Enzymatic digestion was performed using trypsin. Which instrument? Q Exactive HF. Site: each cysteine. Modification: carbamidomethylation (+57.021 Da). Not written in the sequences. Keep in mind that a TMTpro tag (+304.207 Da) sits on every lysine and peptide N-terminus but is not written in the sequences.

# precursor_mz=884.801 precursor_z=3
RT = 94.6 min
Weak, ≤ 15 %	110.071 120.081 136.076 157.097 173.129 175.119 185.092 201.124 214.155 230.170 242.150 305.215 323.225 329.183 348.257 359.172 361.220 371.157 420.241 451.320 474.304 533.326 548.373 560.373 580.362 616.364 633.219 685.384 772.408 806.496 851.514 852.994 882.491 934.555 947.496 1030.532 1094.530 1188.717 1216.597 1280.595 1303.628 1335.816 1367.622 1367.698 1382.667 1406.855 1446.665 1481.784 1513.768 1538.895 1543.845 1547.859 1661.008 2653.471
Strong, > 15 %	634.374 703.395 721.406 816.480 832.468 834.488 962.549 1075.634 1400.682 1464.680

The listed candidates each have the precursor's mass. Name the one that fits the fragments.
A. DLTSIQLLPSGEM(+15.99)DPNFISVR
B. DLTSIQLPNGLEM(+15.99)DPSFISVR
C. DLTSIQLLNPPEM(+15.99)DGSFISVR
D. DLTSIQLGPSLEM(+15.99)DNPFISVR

Result: A, DLTSIQLLPSGEM(+15.99)DPNFISVR. Compare the matched b and y ions: 17 for A, 10 for B, 12 for C and 13 for D.

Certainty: 99%
Peak assignments: 120.081 immonium F, 157.097 internal-PS-CO, 173.129 internal-SI-CO, 175.119 y1, 185.092 internal-PS, 201.124 internal-SI, 214.155 internal-IQ-CO, 242.150 internal-IQ, 305.215 intact tag, 329.183 internal-SIQ, 359.172 internal-PNF, 361.220 y3, 371.157 internal-PSGE, 420.241 b1, 474.304 y4, 533.326 b2, 616.364 b3-H2O, 633.219 internal-PSGEM(+15.99)D, 634.374 b3, 703.395 b4-H2O, 721.406 b4, 806.496 a5, 816.480 b5-H2O, 832.468 y7, 834.488 b5, 934.555 a6, 947.496 y8, 962.549 b6, 1030.532 y9-CH4SO, 1075.634 b7, 1094.530 y9, 1188.717 b8, 1216.597 y11-CH4SO, 1280.595 y11, 1303.628 y12-CH4SO, 1367.622 y12, 1400.682 y13-CH4SO, 1446.665 y13-H2O, 1464.680 y13, 1513.768 y14-CH4SO